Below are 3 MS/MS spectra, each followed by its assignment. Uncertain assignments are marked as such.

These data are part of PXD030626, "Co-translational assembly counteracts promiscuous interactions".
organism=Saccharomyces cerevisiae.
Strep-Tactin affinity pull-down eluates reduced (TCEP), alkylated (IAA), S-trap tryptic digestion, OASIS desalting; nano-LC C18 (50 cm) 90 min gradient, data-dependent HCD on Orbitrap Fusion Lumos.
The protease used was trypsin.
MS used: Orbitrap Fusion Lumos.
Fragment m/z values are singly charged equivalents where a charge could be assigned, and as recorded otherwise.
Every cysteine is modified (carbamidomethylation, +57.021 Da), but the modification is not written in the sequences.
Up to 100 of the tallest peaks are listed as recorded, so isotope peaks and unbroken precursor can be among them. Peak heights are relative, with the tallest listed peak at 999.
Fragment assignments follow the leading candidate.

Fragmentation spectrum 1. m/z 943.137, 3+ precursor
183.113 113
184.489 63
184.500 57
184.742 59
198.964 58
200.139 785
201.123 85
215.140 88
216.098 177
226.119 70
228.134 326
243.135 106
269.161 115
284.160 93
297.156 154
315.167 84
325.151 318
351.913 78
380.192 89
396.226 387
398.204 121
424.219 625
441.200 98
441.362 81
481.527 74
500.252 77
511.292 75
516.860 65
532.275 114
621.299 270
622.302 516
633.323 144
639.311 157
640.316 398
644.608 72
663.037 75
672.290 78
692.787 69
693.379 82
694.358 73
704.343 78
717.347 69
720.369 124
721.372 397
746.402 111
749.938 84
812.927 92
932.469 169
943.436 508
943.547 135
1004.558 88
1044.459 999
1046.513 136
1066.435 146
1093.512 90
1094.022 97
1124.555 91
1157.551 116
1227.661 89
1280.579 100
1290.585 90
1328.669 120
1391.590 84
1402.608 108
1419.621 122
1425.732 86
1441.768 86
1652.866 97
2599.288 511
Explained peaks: 532.275 y5, 717.347 y7 +AN, 1044.459 y10 +PDD, 1157.551 y11 +I, 1093.512 y20(2+), 228.134 b2 +NI, 315.167 b3 +S, 1328.669 b12, 1441.768 b13 +L, 201.123 y2-NH3, 297.156 b3-H2O, 398.204 b4-H2O, 511.292 b5-H2O, 1652.866 b15-H2O, 200.139 a2, 441.200 IPDD internal, 1094.022 y20(2+) iso1
Best hit: NISTILESTLAYLQTIPDDANNEAAK + a sodium ion in place of a proton (+21.982 Da) (site open) (0.40); something unlisted (0.60)

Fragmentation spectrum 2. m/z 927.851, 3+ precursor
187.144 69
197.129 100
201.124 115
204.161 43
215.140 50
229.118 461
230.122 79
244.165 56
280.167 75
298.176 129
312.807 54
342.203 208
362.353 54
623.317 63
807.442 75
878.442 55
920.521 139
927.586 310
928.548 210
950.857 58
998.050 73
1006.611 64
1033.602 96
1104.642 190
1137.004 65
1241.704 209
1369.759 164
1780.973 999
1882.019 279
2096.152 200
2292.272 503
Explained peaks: 623.317 y5, 807.442 y7 +AI, 920.521 y8 +I, 1033.602 y9 +I, 1104.642 y10 +A, 1241.704 y11 +H, 1369.759 y12 +Q, 1780.973 y16, 1882.019 y17 +T, 998.050 y18(2+) +I, 2096.152 y19 +T, 2292.272 y21 +PV, 229.118 b2 +VE, 342.203 b3 +L, 201.124 a2, 187.144 TI-CO internal, 197.129 PV internal, 215.140 TI internal, 280.167 PVT-H2O internal, 298.176 PVT internal, 230.122 b2 iso1
Best hit: VELFPVTITPSNLQHAIIAITFAER selected as M+1 (0.99)
Theoretical neutral mass: 2779.5273 Da
Cleavages seen: 14 of 24

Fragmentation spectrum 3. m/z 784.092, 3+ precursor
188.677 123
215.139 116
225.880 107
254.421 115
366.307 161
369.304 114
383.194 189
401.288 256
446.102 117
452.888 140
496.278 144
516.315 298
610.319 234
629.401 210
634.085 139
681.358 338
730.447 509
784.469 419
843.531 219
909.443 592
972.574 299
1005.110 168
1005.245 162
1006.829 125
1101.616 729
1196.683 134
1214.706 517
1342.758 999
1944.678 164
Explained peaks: 401.288 y3 +ILR, 516.315 y4 +D, 629.401 y5 +L, 730.447 y6 +T, 843.531 y7 +L, 972.574 y8 +E, 1101.616 y9 +E, 1214.706 y10 +L, 1342.758 y12 +GA, 383.194 b3 +[+26.0157]-IQD, 496.278 b4 +I, 610.319 b5 +N, 681.358 b6 +A, 909.443 b8 +NN, 1196.683 y10-H2O, 215.139 LT internal
Best hit: [+26.0157]-IQDINANNVGALEELTLDILR (0.90)
Theoretical neutral mass: 2349.2540 Da
Cleavages seen: 14 of 20